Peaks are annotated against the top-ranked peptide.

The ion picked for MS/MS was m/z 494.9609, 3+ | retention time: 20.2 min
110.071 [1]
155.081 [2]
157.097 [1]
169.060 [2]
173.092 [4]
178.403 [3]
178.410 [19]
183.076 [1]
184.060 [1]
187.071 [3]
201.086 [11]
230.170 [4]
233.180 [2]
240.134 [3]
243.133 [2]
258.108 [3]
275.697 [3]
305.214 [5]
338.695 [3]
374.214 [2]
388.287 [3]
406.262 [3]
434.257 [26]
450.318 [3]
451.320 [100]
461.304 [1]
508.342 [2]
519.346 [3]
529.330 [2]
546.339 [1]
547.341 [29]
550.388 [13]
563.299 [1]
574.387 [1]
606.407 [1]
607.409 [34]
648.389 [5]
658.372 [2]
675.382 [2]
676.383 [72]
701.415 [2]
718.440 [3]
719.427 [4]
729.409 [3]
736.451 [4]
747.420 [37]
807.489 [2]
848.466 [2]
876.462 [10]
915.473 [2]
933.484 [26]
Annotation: 451.320: y1; 550.388: y2; 275.697: y2(2+); 607.409: y3; 736.451: y4; 807.489: y5; 434.257: b1; 547.341: b2; 676.383: b3; 747.420: b4; 876.462: b5; 933.484: b6; 718.440: y4-H2O; 719.427: y4-NH3; 529.330: b2-H2O; 658.372: b3-H2O; 729.409: b4-H2O; 915.473: b6-H2O; 406.262: a1; 519.346: a2; 648.389: a3; 848.466: a5; 157.097: int GV; 169.060: int EG-H2O; 173.092: int EA-CO; 183.076: int EA-H2O; 187.071: int EG; 201.086: int EA; 243.133: int LE; 258.108: int AEG; 305.214: intact tag
Candidate sequences:
1) (tmtpro)-ELEAEGVK(tmtpro): 0.99
Modifications: a TMTpro tag on the N-terminus and a TMTpro tag on K8
Calculated monoisotopic mass: 1481.8587 Da
Cleavages seen: 7 of 7
Protein match: [F-actin]-monooxygenase MICAL1 (MICAL1, Q8TDZ2)
Position in protein: 944-951
Organism: Homo sapiens
Residues whose order the peaks leave open: none

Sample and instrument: Sample species: Homo sapiens. The sample: strain: HCT116; material: cell lysate; extract: soluble fraction after 48-58 °C heat gradient; multiplexed treatments: water control, O-acetyl-ADP-ribose, ADP-ribose, nicotinamide, NAD, AMP (1 mM each). Enzyme: trypsin. Recorded with HCD fragmentation (instrument: Orbitrap Fusion Lumos).